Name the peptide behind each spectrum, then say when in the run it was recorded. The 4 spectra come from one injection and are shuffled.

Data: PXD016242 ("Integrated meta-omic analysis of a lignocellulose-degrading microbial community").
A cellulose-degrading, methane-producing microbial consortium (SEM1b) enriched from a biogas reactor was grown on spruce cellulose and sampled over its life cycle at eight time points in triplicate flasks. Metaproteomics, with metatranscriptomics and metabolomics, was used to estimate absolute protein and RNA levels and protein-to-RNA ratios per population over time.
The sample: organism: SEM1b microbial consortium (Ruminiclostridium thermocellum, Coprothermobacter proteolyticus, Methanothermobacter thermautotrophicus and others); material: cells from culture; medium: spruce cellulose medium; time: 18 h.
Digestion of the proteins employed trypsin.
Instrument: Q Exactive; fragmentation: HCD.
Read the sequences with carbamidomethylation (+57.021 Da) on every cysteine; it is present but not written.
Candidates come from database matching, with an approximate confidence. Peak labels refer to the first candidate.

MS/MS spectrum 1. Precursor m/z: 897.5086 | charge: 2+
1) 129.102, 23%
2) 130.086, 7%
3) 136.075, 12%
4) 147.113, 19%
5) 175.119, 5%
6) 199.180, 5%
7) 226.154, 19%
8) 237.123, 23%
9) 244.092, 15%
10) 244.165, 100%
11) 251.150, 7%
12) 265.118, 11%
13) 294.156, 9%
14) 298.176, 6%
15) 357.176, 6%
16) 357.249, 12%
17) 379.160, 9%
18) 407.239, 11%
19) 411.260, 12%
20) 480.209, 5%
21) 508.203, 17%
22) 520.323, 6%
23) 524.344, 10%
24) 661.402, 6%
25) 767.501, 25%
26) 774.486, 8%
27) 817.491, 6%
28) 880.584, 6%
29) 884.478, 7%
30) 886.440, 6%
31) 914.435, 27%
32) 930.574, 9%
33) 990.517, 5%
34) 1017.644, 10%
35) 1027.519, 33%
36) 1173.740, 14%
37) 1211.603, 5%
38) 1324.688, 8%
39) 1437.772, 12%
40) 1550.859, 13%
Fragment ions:
y1: 147.113
y2: 244.165
y3: 357.249
y7: 767.501
y8: 880.584
y9: 1017.644
y11: 1173.740
b2: 265.118
b3: 379.160
b4: 508.203
b8: 914.435
b9: 1027.519
b11: 1211.603
b12: 1324.688
b13: 1437.772
b14: 1550.859
y1-18: 129.102
y1-17: 130.086
y2-18: 226.154
a2: 237.123
a4: 480.209
a8: 886.440
internal NE: 244.092
internal HI: 251.150
internal GVH: 294.156
internal IPS: 298.176
internal NEI: 357.176
internal IGVH: 407.239
internal IPSI: 411.260
internal PSILL: 524.344
imm Y: 136.075
Proposed peptide: TYNEIGVHIPSILLPK, 99%
Retention time: 33.7 min

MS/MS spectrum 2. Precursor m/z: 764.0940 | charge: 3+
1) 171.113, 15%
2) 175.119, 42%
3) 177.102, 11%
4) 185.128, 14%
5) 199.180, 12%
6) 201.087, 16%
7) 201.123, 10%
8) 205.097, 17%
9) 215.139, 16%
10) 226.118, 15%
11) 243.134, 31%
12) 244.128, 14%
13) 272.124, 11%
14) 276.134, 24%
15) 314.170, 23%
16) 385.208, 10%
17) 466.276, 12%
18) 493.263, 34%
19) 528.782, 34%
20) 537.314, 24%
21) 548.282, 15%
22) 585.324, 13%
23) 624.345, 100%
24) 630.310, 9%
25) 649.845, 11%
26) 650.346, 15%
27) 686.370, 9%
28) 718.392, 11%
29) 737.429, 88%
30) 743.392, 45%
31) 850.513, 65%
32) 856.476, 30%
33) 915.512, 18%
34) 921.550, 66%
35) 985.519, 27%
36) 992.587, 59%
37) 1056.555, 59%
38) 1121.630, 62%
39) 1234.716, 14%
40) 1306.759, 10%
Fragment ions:
y1: 175.119
y3: 466.276
y4: 537.314
y5: 624.345
y6: 737.429
y7: 850.513
y8: 921.550
y9: 992.587
y10: 1121.630
y11: 1234.716
b2: 171.113
b6: 630.310
b7: 743.392
b8: 856.476
b9: 985.519
b9(2+): 493.263
b10: 1056.555
b10(2+): 528.782
b11(2+): 585.324
b12(2+): 649.845
internal AI: 185.128
internal EA: 201.087
internal IS: 201.123
internal TL: 215.139
internal IE: 243.134
internal DK: 244.128
internal EAA: 272.124
internal IEA: 314.170
internal AIEA: 385.208
b12(2+) 13C: 650.346
Proposed peptide: GIDKDTLIEAIEAALISAYKR, 99%
Retention time: 55.8 min

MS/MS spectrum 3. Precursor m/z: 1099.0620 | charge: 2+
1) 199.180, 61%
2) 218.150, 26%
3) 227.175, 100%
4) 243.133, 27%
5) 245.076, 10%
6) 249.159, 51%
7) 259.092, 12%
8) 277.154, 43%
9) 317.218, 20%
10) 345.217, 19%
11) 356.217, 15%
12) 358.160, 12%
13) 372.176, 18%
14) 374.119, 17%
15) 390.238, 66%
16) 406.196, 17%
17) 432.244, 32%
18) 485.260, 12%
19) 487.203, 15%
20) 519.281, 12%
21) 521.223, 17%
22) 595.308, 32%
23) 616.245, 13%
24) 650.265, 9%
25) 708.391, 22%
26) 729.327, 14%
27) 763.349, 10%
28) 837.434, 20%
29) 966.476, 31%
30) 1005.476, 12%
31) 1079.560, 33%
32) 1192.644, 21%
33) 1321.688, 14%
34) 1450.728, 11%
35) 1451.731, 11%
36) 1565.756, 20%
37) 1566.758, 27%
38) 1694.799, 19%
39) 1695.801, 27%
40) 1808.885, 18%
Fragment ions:
y2: 218.150
y3: 317.218
y4: 432.244
y5: 595.308
y6: 708.391
y7: 837.434
y8: 966.476
y9: 1079.560
y10: 1192.644
y11: 1321.688
y12: 1450.728
y13: 1565.756
y14: 1694.799
b2: 227.175
b3: 390.238
b8: 1005.476
a2: 199.180
internal LE: 243.133
internal ED: 245.076
internal LY-28: 249.159
internal EE: 259.092
internal LY: 277.154
internal ELL: 356.217
internal LED: 358.160
internal EEL: 372.176
internal EDE: 374.119
internal YLE: 406.196
internal EELL: 485.260
internal LEDE: 487.203
internal LYLE: 519.281
internal YLED: 521.223
y12 13C: 1451.731
y13 13C: 1566.758
y14 13C: 1695.801
Proposed peptide: LLYLEDEELLEELYDVAK, 99%
Retention time: 62.0 min

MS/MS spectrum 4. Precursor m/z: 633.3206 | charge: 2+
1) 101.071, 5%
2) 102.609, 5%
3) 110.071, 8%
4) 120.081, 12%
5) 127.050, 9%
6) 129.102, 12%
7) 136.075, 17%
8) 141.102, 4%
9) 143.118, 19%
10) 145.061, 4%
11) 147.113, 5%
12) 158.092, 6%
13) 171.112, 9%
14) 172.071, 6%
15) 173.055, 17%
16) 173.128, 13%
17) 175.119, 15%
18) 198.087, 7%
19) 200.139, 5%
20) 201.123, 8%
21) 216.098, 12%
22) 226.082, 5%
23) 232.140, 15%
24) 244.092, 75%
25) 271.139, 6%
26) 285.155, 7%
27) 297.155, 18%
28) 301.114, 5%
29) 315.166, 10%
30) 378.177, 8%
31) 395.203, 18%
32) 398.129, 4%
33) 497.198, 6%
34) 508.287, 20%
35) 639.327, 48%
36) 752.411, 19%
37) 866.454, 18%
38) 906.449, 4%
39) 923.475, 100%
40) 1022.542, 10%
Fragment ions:
y1: 175.119
y2: 232.140
y3: 395.203
y4: 508.287
y5: 639.327
y6: 752.411
y7: 866.454
y8: 923.475
y9: 1022.542
b2: 173.055
b3: 244.092
y1-17: 158.092
y3-17: 378.177
y8-17: 906.449
b3-18: 226.082
b6-17: 497.198
a2: 145.061
a3: 216.098
internal AV-28: 143.118
internal AV: 171.112
internal GN: 172.071
internal VGN: 271.139
internal GNI: 285.155
imm Y: 136.075
Proposed peptide: GDAVGNIMLYGR, 99%
Retention time: 23.2 min